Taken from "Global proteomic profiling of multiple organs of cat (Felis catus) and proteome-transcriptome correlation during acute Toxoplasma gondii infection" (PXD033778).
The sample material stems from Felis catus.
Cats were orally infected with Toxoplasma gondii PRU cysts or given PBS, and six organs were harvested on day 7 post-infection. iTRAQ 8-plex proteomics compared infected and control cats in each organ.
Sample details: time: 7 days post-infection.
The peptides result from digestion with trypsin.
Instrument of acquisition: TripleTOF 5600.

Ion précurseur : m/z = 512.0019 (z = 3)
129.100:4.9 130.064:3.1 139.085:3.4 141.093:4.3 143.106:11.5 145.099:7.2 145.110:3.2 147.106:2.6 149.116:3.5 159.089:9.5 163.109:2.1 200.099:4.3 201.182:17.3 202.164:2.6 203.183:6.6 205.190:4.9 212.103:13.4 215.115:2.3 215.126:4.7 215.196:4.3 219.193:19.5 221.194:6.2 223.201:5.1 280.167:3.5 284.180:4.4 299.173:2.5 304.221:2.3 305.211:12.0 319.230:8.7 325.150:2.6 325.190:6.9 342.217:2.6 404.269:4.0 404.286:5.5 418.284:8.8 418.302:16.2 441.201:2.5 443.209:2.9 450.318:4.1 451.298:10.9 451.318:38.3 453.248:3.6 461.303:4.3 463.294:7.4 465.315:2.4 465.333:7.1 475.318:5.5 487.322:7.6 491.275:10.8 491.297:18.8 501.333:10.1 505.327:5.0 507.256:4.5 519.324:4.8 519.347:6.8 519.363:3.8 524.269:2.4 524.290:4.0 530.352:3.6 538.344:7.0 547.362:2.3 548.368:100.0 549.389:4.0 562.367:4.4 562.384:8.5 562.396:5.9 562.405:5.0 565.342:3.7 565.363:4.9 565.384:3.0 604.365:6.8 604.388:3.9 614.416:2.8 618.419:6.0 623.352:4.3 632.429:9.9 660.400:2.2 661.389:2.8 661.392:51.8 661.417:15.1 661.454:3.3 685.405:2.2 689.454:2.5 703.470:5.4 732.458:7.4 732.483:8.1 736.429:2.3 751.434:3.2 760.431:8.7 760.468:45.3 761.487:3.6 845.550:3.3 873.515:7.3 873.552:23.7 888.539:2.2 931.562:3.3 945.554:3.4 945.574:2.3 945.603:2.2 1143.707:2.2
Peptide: (+304.21)-WLGVLLPK(+304.21) [99%]
Chemical formula: C61[13C]14H124N16[15N]2O15; Calculated monoisotopic mass: 1532.9904 Da; Error: -4.2 ppm; Bond coverage: 7 of 7; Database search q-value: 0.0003; Precursor neutral mass: 1532.984 Da; Order taken from the database: none
Fragment matches: 451.318 (y1+), 548.368 (y2+), 661.454 (y3+), 491.297 (b1+), 604.365 (b2+), 661.392 (b3+), 760.468 (b4+), 873.552 (b5+), 463.294 (a1+), 845.550 (a5+), 159.089 (imm. W), 305.211 (whole tag)